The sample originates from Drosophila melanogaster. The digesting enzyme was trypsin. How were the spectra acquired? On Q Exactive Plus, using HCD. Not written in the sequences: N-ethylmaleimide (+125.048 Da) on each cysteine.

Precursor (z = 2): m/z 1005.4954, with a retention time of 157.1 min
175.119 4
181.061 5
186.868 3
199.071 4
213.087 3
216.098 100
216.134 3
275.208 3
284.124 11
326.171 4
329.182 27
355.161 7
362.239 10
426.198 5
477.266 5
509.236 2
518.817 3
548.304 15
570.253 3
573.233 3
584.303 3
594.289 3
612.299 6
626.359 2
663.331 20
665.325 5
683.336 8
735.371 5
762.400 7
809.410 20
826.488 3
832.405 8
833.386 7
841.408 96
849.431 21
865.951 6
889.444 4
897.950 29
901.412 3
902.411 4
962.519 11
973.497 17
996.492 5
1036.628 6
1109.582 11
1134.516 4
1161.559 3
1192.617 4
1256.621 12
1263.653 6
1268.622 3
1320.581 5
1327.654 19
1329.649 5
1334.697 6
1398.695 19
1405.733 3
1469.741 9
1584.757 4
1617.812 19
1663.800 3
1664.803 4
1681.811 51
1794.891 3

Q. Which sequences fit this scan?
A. SQLPDAAAM(ox)FLSVDADSKK
Est. probability: 0.99
Not ruled out: none close

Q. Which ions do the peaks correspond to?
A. 199.071 b2-NH3; 213.087 int(PD); 216.098 b2; 216.134 int(SK); 275.208 y2; 284.124 int(PDA); 326.171 int(LPD); 329.182 b3; 355.161 int(PDAA); 362.239 y3; 426.198 int(PDAAA); 477.266 y4; 548.304 y5; 573.233 int(PDAAAM(ox)); 584.303 a6; 594.289 b6-H2O; 612.299 b6; 663.331 y6; 665.325 b7-H2O; 683.336 b7; 735.371 y14++; 762.400 y7; 809.410 y16-CH4SO++; 832.405 y8-NH3; 841.408 y16++; 849.431 y8; 865.951 y17-CH4SO++; 889.444 y17-NH3++; 897.950 y17++; 901.412 b9; 962.519 y9; 973.497 precursor-CH4SO++; 996.492 precursor-H2O++; 1109.582 y10; 1161.559 b11; 1192.617 y11-CH4SO; 1256.621 y11; 1263.653 y12-CH4SO; 1327.654 y12; 1329.649 b13-H2O; 1334.697 y13-CH4SO; 1398.695 y13; 1405.733 y14-CH4SO; 1469.741 y14; 1584.757 y15; 1617.812 y16-CH4SO; 1663.800 y16-H2O; 1664.803 y16-H2O 13C; 1681.811 y16; 1794.891 y17